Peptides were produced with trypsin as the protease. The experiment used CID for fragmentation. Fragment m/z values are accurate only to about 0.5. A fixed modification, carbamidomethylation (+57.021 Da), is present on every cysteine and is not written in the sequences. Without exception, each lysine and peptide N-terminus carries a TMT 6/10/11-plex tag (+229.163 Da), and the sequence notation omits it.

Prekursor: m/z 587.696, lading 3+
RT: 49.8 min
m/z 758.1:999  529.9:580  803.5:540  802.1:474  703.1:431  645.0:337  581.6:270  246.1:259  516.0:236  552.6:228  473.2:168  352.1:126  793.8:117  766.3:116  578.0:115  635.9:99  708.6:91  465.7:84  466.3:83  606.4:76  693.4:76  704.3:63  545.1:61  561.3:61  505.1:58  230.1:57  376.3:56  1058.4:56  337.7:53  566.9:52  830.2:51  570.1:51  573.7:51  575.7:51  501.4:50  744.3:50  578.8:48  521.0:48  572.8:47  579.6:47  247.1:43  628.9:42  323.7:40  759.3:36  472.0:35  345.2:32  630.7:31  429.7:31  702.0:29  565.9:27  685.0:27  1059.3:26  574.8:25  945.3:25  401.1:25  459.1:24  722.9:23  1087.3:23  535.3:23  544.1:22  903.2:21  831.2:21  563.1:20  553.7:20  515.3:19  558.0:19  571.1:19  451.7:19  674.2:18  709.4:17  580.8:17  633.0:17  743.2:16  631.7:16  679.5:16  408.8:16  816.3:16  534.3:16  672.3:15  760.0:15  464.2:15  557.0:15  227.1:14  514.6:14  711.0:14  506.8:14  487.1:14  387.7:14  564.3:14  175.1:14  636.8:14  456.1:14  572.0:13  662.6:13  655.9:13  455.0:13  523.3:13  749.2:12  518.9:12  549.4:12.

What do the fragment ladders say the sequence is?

With m/z 587.696 and charge 3+, the precursor has a neutral mass of 1760.066 Da.

y series (read from the C-terminus; start 19.018, water plus a proton):
y1 376.3: +357.3 = K(+229.16)
y2 505.1: +128.8 = E
y3 606.4: +101.3 = T
y4 703.1: +96.7 = P
y6 903.2: +200.1 = a gap (could be A + E, or L/I + S, or T + V, in either order)
Interval from the last y ion to the full peptide (MH+): 857.9 = a gap, left open

The b series is read from the N-terminus and starts from a proton (1.007):
b 945.3: +944.3 = a gap, left open
b 1058.4: +113.1 = L/I

b 945.3 plus y 903.2 differs from the neutral mass plus two protons by 86.4 = S

What the steps support is <gap 857.9>SLPTEK; they leave the rest open. Mass does not tell L from I, so L stands for either.

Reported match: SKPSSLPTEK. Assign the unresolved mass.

[TMT6plex]-SK[TMT6plex]PS accounts for the 857.9 gap (calc. 857.538).
Peptide mass: 1760.065 Da (calculated).

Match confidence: secure, 99%
Assigned peaks: 352.1 = y4 2+, 376.3 = y1, 473.2 = b5 2+, 505.1 = y2, 529.9 = b6 2+, 544.1 = y8 2+, 578.0 = b7 2+, 581.6 = p-H2O 3+, 606.4 = y3, 628.9 = b8 2+, 693.4 = b9 2+, 703.1 = y4, 704.3 = y4 M+1, 722.9 = y9 2+, 903.2 = y6, 945.3 = b5, 1058.4 = b6, 1059.3 = b6 M+1